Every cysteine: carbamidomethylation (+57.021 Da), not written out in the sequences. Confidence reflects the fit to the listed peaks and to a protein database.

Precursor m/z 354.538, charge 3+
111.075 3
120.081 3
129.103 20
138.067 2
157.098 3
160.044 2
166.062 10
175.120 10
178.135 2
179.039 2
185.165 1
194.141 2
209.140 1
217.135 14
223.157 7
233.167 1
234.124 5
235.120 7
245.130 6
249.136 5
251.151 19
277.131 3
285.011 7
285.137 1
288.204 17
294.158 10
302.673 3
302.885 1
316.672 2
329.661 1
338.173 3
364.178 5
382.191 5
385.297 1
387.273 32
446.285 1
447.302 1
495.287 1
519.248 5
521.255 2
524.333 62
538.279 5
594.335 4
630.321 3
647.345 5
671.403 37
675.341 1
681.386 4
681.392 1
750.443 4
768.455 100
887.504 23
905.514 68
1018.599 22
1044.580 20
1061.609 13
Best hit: (+43.01)-LHPFHVIR
P(correct): 80%
Fragment ions:
m/z 120.081: F immonium
m/z 129.103: a1+
m/z 157.098: b1+
m/z 175.120: y1+
m/z 194.141: y3++
m/z 217.135: PF-CO internal
m/z 235.120: HP internal
m/z 245.130: PF internal
m/z 285.137: FH internal
m/z 288.204: y2+
m/z 294.158: b2+
m/z 338.173: b5++
m/z 382.191: HPF internal
m/z 387.273: y3+
m/z 519.248: HPFH internal
m/z 524.333: y4+
m/z 538.279: b4+
m/z 647.345: a5+
m/z 671.403: y5+
m/z 675.341: b5+
m/z 768.455: y6+
m/z 905.514: y7+
m/z 1061.609: parent+

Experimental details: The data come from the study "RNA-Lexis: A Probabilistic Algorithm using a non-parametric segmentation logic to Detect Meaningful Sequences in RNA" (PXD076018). This sample is of Homo sapiens origin. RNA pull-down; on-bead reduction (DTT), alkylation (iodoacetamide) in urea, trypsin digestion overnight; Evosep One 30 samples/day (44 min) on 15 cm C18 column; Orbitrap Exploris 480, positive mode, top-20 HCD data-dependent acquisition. enzyme=trypsin. MS instrument: Orbitrap Exploris 480. Processing: isotope clusters collapsed and converted to charge 1; other peaks left as measured.